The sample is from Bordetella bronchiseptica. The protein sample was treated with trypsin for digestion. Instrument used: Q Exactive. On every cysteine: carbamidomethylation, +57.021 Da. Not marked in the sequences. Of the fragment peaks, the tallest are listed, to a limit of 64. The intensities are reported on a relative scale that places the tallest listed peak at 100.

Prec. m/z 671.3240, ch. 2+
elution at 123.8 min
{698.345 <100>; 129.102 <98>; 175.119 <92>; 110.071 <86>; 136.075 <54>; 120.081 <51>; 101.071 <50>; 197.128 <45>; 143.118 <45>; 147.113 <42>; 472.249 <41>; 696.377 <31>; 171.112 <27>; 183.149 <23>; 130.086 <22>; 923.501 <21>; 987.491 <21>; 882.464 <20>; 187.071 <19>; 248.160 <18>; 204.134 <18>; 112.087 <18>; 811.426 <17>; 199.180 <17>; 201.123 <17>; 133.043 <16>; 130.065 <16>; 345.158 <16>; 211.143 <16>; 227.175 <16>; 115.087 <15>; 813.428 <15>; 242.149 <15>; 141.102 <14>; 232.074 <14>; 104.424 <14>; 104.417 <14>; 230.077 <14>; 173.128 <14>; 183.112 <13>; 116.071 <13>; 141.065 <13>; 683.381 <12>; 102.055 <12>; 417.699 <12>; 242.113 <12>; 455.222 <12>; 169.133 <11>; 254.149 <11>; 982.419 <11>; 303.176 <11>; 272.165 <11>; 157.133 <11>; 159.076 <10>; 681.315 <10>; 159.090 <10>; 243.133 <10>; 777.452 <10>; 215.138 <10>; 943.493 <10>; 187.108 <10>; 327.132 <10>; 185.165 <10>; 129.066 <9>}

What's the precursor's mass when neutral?
By the relation M = (m/z − 1.00728) × 2, M is 1340.633 Da.

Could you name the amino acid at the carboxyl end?
Arginine, i.e. R.

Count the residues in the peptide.
Its length is 12 residues.

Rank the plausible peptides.
ADLCALPEPAER
ID confidence: firm
Lower-ranked matches: -

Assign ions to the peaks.
102.055 (Imm-E), 112.087 (Imm-R-NH3), 133.043 (Imm-C(cam)), 159.076 (a2+), 175.119 (y1+), 187.071 (b2+), 345.158 (int(LCA)), 455.222 (y4-NH3+), 472.249 (y4+), 681.315 (y6-NH3+), 698.345 (y6+), 811.426 (y7+), 882.464 (y8+)

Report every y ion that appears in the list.
y1, y4, y6, y7 and y8.

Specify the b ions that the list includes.
b2.